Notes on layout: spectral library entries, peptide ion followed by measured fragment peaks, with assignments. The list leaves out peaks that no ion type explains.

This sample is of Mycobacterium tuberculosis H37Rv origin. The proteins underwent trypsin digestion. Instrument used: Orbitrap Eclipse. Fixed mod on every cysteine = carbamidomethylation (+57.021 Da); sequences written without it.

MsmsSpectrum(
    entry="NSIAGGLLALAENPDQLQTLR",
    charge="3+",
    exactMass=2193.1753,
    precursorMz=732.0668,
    x=[157.133, 174.087, 175.118, 185.128, 201.087, 202.082, 271.178, 297.156, 299.172, 314.172, 315.167, 341.146, 385.208, 386.205, 389.252, 485.770, 517.309, 613.331, 630.395, 726.408, 741.426, 758.453, 779.441, 780.434, 797.451, 873.481, 970.532, 1084.577, 1196.599, 1213.614, 1284.656, 1397.737],
    RelativeIntensity=[66, 135, 108, 80, 100, 177, 57, 154, 63, 91, 279, 60, 64, 74, 123, 299, 182, 64, 146, 108, 56, 249, 105, 125, 126, 170, 999, 337, 60, 223, 232, 88],
    label=["internal IA-28", "a2", "y1", "internal IA", "internal AE", "b2", "y2-17", "b3-18", "internal IAGG", "internal LAE", "b3", "internal ENP", "internal ALAE", "b4", "y3", "y8^2+", "y4", "b7", "y5", "b8", "y6-17", "y6", "b9-18", "b9-17", "b9", "y7", "y8", "y9", "y10-17", "y10", "y11", "y12"]
)
Estimated probability: 0.99